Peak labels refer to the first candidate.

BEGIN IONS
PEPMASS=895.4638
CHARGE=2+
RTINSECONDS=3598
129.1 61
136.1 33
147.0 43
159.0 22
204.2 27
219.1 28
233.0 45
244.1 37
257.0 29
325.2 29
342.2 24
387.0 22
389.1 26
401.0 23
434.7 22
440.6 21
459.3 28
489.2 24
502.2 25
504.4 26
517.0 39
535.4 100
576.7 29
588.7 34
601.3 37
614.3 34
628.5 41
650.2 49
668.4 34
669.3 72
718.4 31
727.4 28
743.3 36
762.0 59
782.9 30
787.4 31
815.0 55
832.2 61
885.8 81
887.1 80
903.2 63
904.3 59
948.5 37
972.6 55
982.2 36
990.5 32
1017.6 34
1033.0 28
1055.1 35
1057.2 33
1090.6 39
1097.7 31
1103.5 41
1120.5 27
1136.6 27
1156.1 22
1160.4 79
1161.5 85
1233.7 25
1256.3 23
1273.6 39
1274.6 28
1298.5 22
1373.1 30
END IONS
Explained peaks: y1 +K = 147.0 | y2 +G = 204.2 | y9 = 718.4 | y11 +GG = 832.2 | y12 +A = 903.2 | y14 +SL = 1103.5 | y15 +G = 1160.4 | y16 +I = 1273.6 | y3-H2O = 257.0 | b7-H2O = 669.3 | a2 = 233.0 | a5 = 489.2 | y5 or b3 = 389.1 | y6 or b5 = 517.0 | y16 iso1 = 1274.6
Sequences that fit:
#1 FLQGAIGSLAGGGSGQGGAGK [near certain, 99%]
Modified residues: none | Calculated monoisotopic mass: 1788.9119 Da | Precursor mass error: +0.7 ppm | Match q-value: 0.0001 | Order not shown by the fragments: F1-A5, S8-L9, G13-A19

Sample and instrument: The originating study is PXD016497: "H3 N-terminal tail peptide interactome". Sample: Xenopus laevis. Conditions of this sample: material: egg extract; extract: biotinylated H3.3 N-terminal tail peptide pull-down, streptavidin beads. The protein sample was treated with trypsin for digestion. The spectra come from Orbitrap Fusion, and fragmentation was by HCD. Fragments were measured at unit resolution, so match them within 0.5 m/z.